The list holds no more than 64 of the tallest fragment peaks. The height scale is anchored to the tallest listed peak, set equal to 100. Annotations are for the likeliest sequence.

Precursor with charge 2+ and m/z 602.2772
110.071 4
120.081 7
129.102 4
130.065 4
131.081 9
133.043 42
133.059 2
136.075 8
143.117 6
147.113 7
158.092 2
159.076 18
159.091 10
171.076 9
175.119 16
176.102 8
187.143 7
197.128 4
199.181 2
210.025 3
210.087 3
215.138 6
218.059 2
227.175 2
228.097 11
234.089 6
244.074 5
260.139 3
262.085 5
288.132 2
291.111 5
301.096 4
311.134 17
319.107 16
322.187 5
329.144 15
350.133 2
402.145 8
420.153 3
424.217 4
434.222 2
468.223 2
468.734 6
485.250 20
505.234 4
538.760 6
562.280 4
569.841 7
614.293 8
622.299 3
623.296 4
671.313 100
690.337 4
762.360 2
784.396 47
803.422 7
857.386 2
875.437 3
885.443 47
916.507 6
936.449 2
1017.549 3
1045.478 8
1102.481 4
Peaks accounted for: 671.313 y5; 885.443 y7; 784.396 y6; 133.043 imm C(cam); 485.250 y3; 159.076 b2; 175.119 y1; 319.107 b3; 131.081 a2; 402.145 b4-18; 1045.478 y8; 614.293 y4; 136.075 imm Y; 187.143 internal TI-28; 120.081 imm F; 234.089 internal C[Carbamidomethyl]T-28; 215.138 internal TI; 262.085 internal C[Carbamidomethyl]T; 322.187 y2; 291.111 a3; 244.074 internal C[Carbamidomethyl]T-18; 197.128 internal TI-18; 301.096 b3-18; 420.153 b4; 158.092 y1-17; 434.222 y7-18(2+); 350.133 internal GEY; 218.059 internal GC[Carbamidomethyl]; 468.223 y3-17
Sequence: TGC[Carbamidomethyl]TIGEYFR 0.99
Modified residues: carbamidomethylation on C3 | Error: +0.7 ppm | Bond coverage: 8 of 9 | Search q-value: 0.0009 | Source protein: ATP synthase subunit alpha, mitochondrial (atp1, Q9XPJ9) | Position in protein: 261-270 | Residues the ladder does not order: T1-G2

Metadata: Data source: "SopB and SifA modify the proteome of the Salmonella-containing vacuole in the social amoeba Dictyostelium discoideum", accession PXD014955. The study's record names Dictyostelium discoideum and Salmonella enterica subsp. enterica serovar Typhimurium str. 14028S. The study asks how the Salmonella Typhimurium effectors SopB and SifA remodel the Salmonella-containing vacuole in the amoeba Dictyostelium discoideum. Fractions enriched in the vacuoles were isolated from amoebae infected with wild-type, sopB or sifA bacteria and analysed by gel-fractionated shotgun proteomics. Conditions of this sample: fraction: gel slice 1. Proteolysis: trypsin. The mass spectrometer used was Q Exactive, with HCD as the fragmentation method.